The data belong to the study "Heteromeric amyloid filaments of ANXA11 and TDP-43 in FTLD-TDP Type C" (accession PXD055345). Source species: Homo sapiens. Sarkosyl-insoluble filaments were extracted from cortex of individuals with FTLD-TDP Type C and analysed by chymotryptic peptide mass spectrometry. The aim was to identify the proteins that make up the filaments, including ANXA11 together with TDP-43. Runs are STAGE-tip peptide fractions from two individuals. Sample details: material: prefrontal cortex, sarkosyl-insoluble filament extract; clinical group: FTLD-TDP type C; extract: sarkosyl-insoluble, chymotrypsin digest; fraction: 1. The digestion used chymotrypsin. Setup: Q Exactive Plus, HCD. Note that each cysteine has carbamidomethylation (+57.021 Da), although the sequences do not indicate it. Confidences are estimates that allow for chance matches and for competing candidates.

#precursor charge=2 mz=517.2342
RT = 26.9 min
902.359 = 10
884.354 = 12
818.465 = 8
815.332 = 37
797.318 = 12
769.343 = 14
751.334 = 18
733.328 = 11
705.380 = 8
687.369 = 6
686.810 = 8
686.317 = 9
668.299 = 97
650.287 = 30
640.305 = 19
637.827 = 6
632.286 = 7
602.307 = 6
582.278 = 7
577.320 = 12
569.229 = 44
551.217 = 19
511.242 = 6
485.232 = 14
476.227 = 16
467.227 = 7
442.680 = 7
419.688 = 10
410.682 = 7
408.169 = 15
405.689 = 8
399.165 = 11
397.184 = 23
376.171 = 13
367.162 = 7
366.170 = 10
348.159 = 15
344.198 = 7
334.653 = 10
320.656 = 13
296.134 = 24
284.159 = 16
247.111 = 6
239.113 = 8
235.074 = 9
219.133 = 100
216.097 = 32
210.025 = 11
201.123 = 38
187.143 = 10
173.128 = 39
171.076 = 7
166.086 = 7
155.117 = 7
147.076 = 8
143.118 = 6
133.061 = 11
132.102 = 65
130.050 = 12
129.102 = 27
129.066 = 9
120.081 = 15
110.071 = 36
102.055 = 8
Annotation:
y1 +L: 132.102
y2 +S: 219.133
y3 +M[Oxidation]: 366.170
b3 +TGH: 296.134
b4 +T: 397.184
b6 +GD: 569.229
b7 +V: 668.299
b7^2: 334.653
b8 +M[Oxidation]: 815.332
b8^2: 408.169
b9 +S: 902.359
y2-H2O: 201.123
y3-H2O: 348.159
b6-H2O: 551.217
b7-H2O: 650.287
b8-CH4SO: 751.334
b8-H2O: 797.318
b8-H2O^2: 399.165
b9-H2O: 884.354
b9-H2O^2: 442.680
a7: 640.305
p-CH4SO^2: 485.232
int. M[Oxidation]S: 235.074
int. HT: 239.113
int. VM[Oxidation]: 247.111
immonium H: 110.071
Assignment: TGHTGDVM[Oxidation]SL
Confidence in the match: 0.99
Modifications: oxidation on M8 | Chemical formula: C41H68N12O17S | Error: -0.7 ppm | Explained intensity: 62% | Backbone bonds with an ion: 6 of 9 | Protein's organism: Homo sapiens